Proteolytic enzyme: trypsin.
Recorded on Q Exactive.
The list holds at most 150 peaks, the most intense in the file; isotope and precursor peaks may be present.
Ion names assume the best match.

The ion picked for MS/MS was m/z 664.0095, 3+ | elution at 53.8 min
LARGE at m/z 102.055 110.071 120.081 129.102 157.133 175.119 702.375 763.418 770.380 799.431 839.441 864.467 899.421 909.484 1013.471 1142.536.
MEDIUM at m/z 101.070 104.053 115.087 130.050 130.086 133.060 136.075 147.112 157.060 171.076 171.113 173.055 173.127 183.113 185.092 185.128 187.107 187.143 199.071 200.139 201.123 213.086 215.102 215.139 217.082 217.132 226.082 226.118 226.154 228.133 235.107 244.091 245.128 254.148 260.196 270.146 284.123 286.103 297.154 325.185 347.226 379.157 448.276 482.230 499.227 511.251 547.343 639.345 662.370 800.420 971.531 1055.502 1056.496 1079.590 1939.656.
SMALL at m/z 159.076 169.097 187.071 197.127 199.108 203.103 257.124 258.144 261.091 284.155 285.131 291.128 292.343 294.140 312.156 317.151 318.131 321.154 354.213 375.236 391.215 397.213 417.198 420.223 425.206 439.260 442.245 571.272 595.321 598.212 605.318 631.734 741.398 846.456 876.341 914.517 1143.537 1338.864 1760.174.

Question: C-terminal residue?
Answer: Lysine, i.e. K.

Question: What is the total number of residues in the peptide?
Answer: It has 18 residues.

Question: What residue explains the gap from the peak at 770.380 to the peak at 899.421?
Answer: gap=129.041; residue=glutamate (E); residue mass=129.043

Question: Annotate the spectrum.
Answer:
147.112  y1
260.196  y2
347.226  y3
448.276  y4
547.343  y5
662.370  y6
763.418  y7
864.467  y8
226.154  b2
354.213  b3
639.345  b6
770.380  b7
899.421  b8
1013.471  b9
129.102  y1-H2O
130.086  y1-NH3
846.456  y8-H2O
169.097  b3-NH3(2+)
254.148  b5-NH3(2+)
318.131  int. TTD
325.185  int. PQV
417.198  int. TTDV
511.251  int. PQVAD
101.070  imm. Q
102.055  imm. E
104.053  imm. M

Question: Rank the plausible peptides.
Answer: KPQVADMENLTTDVTSIK
Est. probability: 99%
Further peaks fit a co-eluting peptide: DFVHFDDTSEPPTETVR (3+, m/z 664.64): y1 175.119, y3 375.236, b4 499.227, y6 702.375, y7 799.431